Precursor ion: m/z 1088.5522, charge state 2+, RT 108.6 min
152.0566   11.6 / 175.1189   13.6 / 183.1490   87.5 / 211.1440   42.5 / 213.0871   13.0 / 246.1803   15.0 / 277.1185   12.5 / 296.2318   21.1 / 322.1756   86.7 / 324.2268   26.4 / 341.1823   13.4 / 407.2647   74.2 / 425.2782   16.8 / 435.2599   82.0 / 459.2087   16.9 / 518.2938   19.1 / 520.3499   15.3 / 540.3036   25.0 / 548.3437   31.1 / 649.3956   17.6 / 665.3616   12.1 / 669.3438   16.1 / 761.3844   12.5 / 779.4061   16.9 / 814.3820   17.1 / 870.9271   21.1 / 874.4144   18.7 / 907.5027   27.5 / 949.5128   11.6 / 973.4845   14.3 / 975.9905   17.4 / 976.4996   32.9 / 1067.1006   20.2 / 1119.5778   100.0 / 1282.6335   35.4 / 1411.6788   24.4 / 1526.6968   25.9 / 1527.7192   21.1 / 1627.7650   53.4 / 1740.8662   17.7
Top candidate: (-17.03)-QIPIITDEYPDKDFGSGAVK, 0.90
Mass error: +7.5 ppm
Matched intensity: 40%
Bond coverage: 7 of 19
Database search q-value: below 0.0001
Source protein: Valine--tRNA ligase (valS, A0A9Q3WIC0)
Organism: Ruegeria pomeroyi
Order not fixed by the main ion series: Q1-P3, D7-D13, G15-A18, V19-K20
Labelled peaks: y2 (246.1803), b3 (322.1756), int(IPI) (324.2268), int(PDK) (341.1823), a4 (407.2647), int(PIIT) (425.2782), b4 (435.2599), int(ITDE) (459.2087), y6 (518.2938), a5 (520.3499), int(PIITD) (540.3036), b5 (548.3437), b6 (649.3956), y7 (665.3616), int(PIITDE) (669.3438)

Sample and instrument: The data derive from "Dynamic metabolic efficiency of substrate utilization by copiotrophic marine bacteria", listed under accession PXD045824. Organisms in this study: Alteromonas macleodii and Ruegeria pomeroyi DSS-3. Sample conditions: strain: DSS-3; material: cells; medium: glucose + acetate. Proteins were proteolysed with trypsin. Instrument = Orbitrap Fusion.